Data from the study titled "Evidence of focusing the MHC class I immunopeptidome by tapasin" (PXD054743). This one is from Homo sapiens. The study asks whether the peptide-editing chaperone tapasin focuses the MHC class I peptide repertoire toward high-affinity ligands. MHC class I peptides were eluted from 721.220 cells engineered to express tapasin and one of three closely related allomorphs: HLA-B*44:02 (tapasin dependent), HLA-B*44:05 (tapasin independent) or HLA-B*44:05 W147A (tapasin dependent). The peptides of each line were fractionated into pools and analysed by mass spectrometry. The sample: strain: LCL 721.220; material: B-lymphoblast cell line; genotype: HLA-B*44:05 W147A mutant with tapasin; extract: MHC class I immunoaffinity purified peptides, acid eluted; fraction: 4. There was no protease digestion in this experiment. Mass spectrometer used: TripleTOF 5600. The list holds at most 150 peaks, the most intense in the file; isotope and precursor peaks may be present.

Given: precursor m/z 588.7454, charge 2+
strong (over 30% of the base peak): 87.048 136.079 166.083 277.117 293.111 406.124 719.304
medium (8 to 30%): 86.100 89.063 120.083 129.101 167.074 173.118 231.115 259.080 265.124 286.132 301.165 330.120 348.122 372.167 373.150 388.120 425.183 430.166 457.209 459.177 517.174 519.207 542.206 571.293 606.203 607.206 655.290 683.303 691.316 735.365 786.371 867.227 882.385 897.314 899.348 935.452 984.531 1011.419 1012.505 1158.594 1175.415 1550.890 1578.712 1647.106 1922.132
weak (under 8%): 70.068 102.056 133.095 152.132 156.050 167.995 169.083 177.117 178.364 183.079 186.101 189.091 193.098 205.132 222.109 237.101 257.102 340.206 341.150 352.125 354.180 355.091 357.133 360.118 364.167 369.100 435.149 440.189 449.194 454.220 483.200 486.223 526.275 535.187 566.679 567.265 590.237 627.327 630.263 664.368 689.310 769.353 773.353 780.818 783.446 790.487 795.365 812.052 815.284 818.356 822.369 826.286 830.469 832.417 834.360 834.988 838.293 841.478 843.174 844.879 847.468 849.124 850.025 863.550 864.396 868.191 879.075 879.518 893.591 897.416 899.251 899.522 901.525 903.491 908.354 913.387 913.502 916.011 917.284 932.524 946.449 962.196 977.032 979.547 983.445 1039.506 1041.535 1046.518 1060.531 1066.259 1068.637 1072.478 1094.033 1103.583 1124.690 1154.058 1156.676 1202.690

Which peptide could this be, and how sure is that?
AEM[Oxidation]EEIYEF, 99%

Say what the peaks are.
ion	m/z
y1+	166.083
y4+	571.293
b3+	348.122
b5+	606.203
b6+	719.304
b7+	882.385
b8+	1011.419
y2-H2O+	277.117
y3-H2O+	440.189
b2-H2O+	183.079
b3-H2O+	330.120
b4-H2O+	459.177
a6+	691.316
int EM[Oxidation]EE	535.187
Imm-L/I	86.100
Imm-E	102.056
Imm-F	120.083
Imm-Y	136.079
b5+ iso1	607.206

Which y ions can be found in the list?
y1 and y4.